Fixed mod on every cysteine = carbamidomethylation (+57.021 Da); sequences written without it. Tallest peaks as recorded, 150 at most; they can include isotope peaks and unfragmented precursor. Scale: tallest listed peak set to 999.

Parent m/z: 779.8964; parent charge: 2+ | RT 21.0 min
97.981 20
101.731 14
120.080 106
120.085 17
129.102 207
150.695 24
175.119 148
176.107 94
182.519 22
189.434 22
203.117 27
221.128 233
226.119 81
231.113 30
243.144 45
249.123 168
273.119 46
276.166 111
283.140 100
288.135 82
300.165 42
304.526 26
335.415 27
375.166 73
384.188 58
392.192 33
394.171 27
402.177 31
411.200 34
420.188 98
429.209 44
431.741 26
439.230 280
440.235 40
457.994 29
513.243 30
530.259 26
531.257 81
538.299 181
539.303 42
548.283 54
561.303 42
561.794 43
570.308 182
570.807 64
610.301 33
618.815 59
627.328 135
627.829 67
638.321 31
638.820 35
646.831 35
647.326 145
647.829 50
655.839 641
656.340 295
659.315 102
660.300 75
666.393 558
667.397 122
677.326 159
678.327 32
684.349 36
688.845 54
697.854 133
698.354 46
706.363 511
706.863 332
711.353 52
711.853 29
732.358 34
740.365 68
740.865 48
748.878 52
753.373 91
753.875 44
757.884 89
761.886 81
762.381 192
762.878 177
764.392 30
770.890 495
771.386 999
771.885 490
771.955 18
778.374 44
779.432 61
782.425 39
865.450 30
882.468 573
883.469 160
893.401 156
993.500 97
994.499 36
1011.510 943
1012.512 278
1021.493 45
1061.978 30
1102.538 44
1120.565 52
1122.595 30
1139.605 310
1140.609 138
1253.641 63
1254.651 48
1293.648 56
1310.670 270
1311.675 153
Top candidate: FTGNKETDKVYTR
How sure: 99%
Elemental formula: C68H107N19O23
Calculated monoisotopic mass: 1557.7787 Da
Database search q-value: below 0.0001
Source protein: Large ribosomal subunit protein uL13 (rplM, A0A0H5AZI5)
Precursor neutral mass: 1557.778 Da
Peak labels: immonium F = 120.080, y(1) = 175.119, a(2) = 221.128, b(2)-H2O = 231.113, internal-NK = 243.144, b(2) = 249.123, internal-TGN = 273.119, y(2) = 276.166, b(3)-H2O = 288.135, internal-GNK = 300.165, a(4) = 392.192, b(4)-H2O = 402.177, b(4) = 420.188, internal-GNKE = 429.209, y(3) = 439.230, y(3) isotope = 440.235, b(5)-NH3 = 531.257, y(4) = 538.299, y(4) isotope = 539.303, b(5) = 548.283, y(9)-H2O++ = 561.303, y(9)-NH3++ = 561.794, y(9)++ = 570.308, y(9)++ isotope = 570.807, y(10)-NH3++ = 618.815, y(10)++ = 627.328, y(10)++ isotope = 627.829, y(11)-H2O++ = 646.831, y(11)-NH3++ = 647.326, y(11)-NH3++ isotope = 647.829, y(11)++ = 655.839, y(11)++ isotope = 656.340, b(6)-H2O = 659.315, b(6)-NH3 = 660.300, y(5) = 666.393, y(5) isotope = 667.397, b(6) = 677.326, b(6) isotope = 678.327, y(12)-NH3++ = 697.854, y(12)-NH3++ isotope = 698.354, y(12)++ = 706.363, y(12)++ isotope = 706.863, y(6)-NH3 = 764.392, precursor-H2O++ = 770.890, precursor-NH3++ = 771.386, precursor-NH3++ isotope = 771.885, y(7)-NH3 = 865.450, y(7) = 882.468, y(7) isotope = 883.469, b(8) = 893.401, y(8)-H2O = 993.500, y(8)-H2O isotope = 994.499, y(8) = 1011.510, y(8) isotope = 1012.512, b(9) = 1021.493, b(10) = 1120.565, y(9) = 1139.605, y(9) isotope = 1140.609, y(10) = 1253.641, y(10) isotope = 1254.651, y(11)-NH3 = 1293.648, y(11) = 1310.670, y(11) isotope = 1311.675

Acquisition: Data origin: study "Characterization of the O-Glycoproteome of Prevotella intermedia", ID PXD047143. Sample species: Prevotella intermedia ATCC 25611 = DSM 20706. Sample conditions: strain: ATCC 25611. Proteins were subjected to digestion with trypsin. Instrument | Orbitrap Fusion Lumos.